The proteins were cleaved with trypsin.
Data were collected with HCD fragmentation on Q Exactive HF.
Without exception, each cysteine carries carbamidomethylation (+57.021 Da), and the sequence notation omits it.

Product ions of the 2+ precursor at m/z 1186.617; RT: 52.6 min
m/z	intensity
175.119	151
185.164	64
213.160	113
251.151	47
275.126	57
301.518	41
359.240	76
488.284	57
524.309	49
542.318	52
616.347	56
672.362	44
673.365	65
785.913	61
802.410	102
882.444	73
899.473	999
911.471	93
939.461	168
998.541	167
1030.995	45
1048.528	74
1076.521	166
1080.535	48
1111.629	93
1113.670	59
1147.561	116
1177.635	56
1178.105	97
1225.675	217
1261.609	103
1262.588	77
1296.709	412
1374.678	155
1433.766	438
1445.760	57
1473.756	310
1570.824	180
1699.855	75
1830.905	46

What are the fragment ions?
175.12 y1 | 185.16 a2 | 213.16 b2 | 275.13 internal-HH | 359.24 y3 | 488.28 y4 | 524.31 b5-H2O | 542.32 b5 | 616.35 y5 | 673.37 b6 | 785.91 b14^2 | 802.41 b7 | 882.44 y7-NH3 | 899.47 y7 | 911.47 a8 | 939.46 b8 | 998.54 y8 | 1031.00 y17^2 | 1048.53 a9 | 1076.52 b9 | 1080.54 y18^2 | 1111.63 y9 | 1147.56 b10 | 1178.11 p-NH3^2 | 1225.68 y10 | 1261.61 b11 | 1296.71 y11 | 1374.68 b12 | 1433.77 y12 | 1445.76 a13 | 1473.76 b13 | 1570.82 b14 | 1699.86 y14 | 1830.91 y15

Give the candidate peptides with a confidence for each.
IVVTEMEHHANLVPWQELAR (confidence 99%)